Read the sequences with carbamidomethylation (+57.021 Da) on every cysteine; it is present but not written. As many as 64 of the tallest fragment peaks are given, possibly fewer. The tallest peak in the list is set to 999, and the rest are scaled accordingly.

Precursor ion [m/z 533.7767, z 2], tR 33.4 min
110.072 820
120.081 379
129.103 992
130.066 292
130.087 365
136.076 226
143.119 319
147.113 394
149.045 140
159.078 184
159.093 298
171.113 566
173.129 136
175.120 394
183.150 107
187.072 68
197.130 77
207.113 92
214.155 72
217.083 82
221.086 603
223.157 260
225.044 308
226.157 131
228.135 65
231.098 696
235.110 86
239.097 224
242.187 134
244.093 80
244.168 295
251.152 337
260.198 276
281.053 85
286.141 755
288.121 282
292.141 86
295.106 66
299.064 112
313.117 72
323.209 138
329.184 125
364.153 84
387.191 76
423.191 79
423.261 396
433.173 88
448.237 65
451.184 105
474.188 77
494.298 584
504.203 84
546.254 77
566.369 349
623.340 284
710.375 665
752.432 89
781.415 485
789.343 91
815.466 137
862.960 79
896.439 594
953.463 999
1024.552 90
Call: LGDASEAYLK - near certain, 99%
Chemical formula: C47H75N11O17
Calculated mass: 1065.5342 Da
Precursor mass error: +4.3 ppm
Explained intensity: 55%
Backbone bonds with an ion: 9 of 9
Source protein: Zinc finger FYVE domain-containing protein 1 (ZFYVE1, Q9HBF4)
Neutral mass: 1065.539 Da
Identified fragments:
y1-H2O+ 129.103
y1-NH3+ 130.087
imm(Y) 136.076
a2+ 143.119
y1+ 147.113
int(AS) 159.078
b2+ 171.113
int(DA) 187.072
int(AY-CO) 207.113
int(SE) 217.083
int(AY) 235.110
y2-H2O+ 242.187
int(GDA) 244.093
y2+ 260.198
b3+ 286.141
int(ASE) 288.121
int(EAY) 364.153
y3+ 423.261
int(SEAY) 451.184
y4+ 494.298
y5+ 623.340
y6+ 710.375
y7+ 781.415
b8-H2O+ 789.343
y8+ 896.439
y9+ 953.463

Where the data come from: Organism: Homo sapiens. Fragmentation was carried out by HCD.